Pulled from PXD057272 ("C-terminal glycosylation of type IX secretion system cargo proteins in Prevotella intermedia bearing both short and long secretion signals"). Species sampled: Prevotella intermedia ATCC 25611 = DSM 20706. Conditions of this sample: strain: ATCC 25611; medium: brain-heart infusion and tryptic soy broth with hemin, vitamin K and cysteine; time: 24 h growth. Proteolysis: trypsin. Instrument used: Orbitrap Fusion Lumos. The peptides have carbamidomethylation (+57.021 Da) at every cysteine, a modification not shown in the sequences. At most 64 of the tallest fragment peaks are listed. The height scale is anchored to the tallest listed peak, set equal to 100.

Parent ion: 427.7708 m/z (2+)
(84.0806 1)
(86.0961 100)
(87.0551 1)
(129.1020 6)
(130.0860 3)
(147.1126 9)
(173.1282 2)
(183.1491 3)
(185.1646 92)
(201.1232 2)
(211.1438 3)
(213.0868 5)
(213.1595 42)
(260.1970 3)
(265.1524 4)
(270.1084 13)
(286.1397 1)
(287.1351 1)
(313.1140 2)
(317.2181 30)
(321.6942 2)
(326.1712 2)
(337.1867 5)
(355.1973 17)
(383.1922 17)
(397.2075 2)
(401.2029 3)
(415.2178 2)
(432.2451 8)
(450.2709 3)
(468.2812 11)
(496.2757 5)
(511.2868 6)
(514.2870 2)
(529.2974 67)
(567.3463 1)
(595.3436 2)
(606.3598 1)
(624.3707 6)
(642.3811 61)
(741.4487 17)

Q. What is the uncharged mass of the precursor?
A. It is 853.527 Da, since (m/z − 1.00728) × 2 gives that value.

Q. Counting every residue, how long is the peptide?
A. 8 residues in total.

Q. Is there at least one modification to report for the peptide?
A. None.

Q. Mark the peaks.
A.
  84.08 imm. K-NH3
  86.10 imm. L/I
  129.10 y1-H2O
  130.09 y1-NH3
  147.11 y1
  183.15 int(LP-CO)
  185.16 a2
  211.14 int(LP)
  213.09 int(PD)
  213.16 b2
  260.20 y2
  265.15 y5²⁺
  270.11 int(PDG)
  286.14 int(DGL)
  317.22 y3
  321.69 y6²⁺
  326.17 int(LPD)
  383.19 int(LPDG)
  415.22 y4-NH3
  432.25 y4
  511.29 y5-H2O
  529.30 y5
  567.35 a6
  595.34 b6
  624.37 y6-H2O
  642.38 y6
  741.45 y7

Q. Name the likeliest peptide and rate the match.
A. {"IVLPDGLK": 0.99}